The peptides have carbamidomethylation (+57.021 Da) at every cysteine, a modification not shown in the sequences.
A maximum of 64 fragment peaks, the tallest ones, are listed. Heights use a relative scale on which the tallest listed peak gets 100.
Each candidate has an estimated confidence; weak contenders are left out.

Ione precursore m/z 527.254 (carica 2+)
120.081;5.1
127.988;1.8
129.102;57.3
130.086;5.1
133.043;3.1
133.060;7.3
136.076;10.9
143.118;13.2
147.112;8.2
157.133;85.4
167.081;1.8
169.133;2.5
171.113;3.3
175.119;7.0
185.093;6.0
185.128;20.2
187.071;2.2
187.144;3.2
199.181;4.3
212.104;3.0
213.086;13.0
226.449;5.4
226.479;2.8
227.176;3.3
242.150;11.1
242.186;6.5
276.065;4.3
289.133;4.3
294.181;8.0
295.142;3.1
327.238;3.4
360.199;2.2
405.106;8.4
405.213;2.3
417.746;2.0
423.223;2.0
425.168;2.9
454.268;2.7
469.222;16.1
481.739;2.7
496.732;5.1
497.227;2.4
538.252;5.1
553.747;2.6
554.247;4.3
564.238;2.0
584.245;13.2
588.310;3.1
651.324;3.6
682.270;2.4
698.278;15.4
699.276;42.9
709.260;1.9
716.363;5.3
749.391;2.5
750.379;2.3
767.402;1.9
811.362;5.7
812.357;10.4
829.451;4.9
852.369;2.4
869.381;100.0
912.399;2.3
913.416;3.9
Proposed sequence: AIGIDDYMR, confident
Monoisotopic mass: 1052.4961 Da; Backbone bonds with an ion: 6 of 8; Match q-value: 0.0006; Observed mass: 1052.493 Da; Order not shown by the fragments: A1-I2, Y7-M8
Labelled peaks: 869.381 y7+ | 157.133 a2+ | 699.276 y5+ | 185.128 b2+ | 469.222 y3+ | 143.118 internal IG-CO | 584.245 y4+ | 242.150 b3+ | 136.076 imm Y | 812.357 y6+ | 175.119 y1+ | 289.133 y2-NH3+ | 171.113 internal IG

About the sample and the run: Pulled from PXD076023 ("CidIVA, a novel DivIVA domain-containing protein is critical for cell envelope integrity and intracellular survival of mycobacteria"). Sample details: organism: Mycobacterium smegmatis; material: cell lysate immunoprecipitate; treatment: anti-FLAG pull-down; time: 12 h growth. Peptides were generated by digestion with trypsin. Spectra were acquired by HCD fragmentation; the instrument was orbitrap.